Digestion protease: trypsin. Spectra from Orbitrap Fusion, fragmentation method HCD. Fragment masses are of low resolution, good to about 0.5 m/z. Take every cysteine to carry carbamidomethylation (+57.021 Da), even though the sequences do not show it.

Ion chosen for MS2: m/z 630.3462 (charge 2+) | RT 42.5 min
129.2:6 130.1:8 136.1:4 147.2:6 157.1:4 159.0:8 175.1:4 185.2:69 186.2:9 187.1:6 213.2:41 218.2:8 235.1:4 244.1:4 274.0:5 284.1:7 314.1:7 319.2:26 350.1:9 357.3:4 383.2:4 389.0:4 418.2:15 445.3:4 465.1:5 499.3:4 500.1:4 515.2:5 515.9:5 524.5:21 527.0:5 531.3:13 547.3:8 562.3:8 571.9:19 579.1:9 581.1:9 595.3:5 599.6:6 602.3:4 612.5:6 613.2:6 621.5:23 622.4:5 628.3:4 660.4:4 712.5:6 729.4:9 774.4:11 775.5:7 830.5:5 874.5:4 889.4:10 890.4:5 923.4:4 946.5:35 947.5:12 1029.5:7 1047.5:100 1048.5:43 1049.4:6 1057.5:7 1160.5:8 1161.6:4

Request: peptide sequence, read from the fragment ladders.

The precursor has m/z 630.3462 and charge 2+, which gives a neutral mass of 1258.678 Da.

The y series goes from the C-terminus, and its starting value is water plus a proton (19.018):
y1 147.2: +128.2 = K/Q
y2 218.2: +71.0 = A
y3 319.2: +101.0 = T
y4 418.2: +99.0 = V
y5 531.3: +113.1 = L/I
y6 660.4: +129.1 = E
y7 774.4: +114.0 = N
y8 889.4: +115.0 = D
y9 946.5: +57.1 = G
y10 1047.5: +101.0 = T
y11 1160.5: +113.0 = L/I
From: last y ion; to: whole peptide (MH+); difference: 99.2 = V

b ions: N-terminus first, starting mass one proton (1.007):
b2 213.2: +212.2 = a gap that may be D + P, or L/I + V (this step gives no order)
b3 314.1: +100.9 = T
b? 729.4: +415.3 = a gap of unknown composition

Result: VLTGDNELVTAK, 1258.677 Da (calculated). The mass differences alone cannot distinguish L from I or K from Q.

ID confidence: confident
Labelled peaks:
y1-H2O	129.2
y1-NH3	130.1
y1	147.2
a2	185.2
b2	213.2
y2	218.2
b3	314.1
y3	319.2
y4	418.2
y8++	445.3
y10++	524.5
y5	531.3
y11-H2O++	571.9
y11++	581.1
precursor-H2O++	621.5
y6	660.4
b7	729.4
y7	774.4
y8	889.4
y8 13C	890.4
b9-H2O	923.4
y9	946.5
y9 13C	947.5
y10-H2O	1029.5
y10	1047.5
y10 13C	1048.5
y11	1160.5
y11 13C	1161.6